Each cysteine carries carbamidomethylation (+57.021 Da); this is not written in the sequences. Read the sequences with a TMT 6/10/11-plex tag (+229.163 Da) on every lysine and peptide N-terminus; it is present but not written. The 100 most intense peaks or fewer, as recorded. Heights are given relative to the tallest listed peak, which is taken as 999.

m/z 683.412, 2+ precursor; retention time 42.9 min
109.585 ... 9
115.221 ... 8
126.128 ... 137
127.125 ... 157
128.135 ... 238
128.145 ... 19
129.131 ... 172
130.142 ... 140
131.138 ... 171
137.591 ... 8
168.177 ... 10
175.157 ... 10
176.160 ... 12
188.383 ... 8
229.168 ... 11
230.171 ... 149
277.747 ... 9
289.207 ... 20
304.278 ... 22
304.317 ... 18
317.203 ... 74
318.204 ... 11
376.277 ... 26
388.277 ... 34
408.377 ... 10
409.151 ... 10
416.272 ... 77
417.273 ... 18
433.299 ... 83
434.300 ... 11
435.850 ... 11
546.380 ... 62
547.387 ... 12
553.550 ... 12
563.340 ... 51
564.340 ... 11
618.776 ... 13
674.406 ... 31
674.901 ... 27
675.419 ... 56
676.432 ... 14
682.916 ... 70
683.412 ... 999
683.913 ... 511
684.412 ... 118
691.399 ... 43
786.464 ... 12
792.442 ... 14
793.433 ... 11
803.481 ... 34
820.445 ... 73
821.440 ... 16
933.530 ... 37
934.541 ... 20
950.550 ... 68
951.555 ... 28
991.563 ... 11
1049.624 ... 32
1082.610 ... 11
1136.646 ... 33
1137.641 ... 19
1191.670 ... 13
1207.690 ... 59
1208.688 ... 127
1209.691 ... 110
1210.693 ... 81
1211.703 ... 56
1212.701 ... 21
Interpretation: SVFQELGK (secure)
Molecular formula: C57[13C]8H106N12[15N]2O17
Theoretical neutral mass: 1364.8069 Da
Intensity explained: 81%
Backbone bonds with an ion: 7 of 7
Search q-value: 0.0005
Order not shown by the fragments: none
Identified fragments: 126.13 [reporter]; 127.13 [reporter]; 128.14 [reporter]; 129.13 [reporter]; 130.14 [reporter]; 131.14 [reporter]; 230.17 [tag ion]; 289.21 [a1+]; 317.20 [b1+]; 318.20 [b1+ iso1]; 376.28 [y1+]; 388.28 [a2+]; 416.27 [b2+]; 417.27 [b2+ iso1]; 433.30 [y2+]; 434.30 [y2+ iso1]; 546.38 [y3+]; 547.39 [y3+ iso1]; 563.34 [b3+]; 564.34 [b3+ iso1]; 674.41 [parent-H2O++]; 675.42 [y4+]; 683.41 [parent++]; 683.91 [parent++ iso1]; 684.41 [parent++ iso2]; 691.40 [b4+]; 786.46 [y5-NH3+]; 792.44 [a5+]; 803.48 [y5+]; 820.45 [b5+]; 933.53 [b6+]; 934.54 [b6+ iso1]; 950.55 [y6+]; 951.56 [y6+ iso1]; 1049.62 [y7+]

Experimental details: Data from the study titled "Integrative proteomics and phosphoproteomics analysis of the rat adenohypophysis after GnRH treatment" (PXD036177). The sample was prepared from Rattus norvegicus. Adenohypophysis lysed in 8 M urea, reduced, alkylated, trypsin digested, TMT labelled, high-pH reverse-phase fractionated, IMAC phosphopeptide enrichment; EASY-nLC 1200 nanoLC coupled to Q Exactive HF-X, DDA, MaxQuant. Digestion protease: trypsin. Frag. method: HCD.